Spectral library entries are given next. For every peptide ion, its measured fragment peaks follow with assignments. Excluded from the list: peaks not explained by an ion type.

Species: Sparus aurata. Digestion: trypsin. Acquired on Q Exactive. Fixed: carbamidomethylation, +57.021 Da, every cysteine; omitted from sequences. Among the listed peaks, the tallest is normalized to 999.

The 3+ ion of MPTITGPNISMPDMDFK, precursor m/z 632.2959
[147.112, 371] = y1
[294.180, 446] = y2
[344.125, 121] = int MPD
[376.665, 207] = y6++
[409.205, 147] = y3
[443.230, 99] = b4
[459.152, 531] = int PDMD
[540.245, 181] = y4
[544.276, 110] = b5
[601.298, 251] = b6
[655.271, 134] = y5
[752.323, 999] = y6
[812.393, 495] = b8
[883.364, 190] = y7
[970.397, 240] = y8
[994.496, 134] = b10-H2O
Certainty: very strong, 99%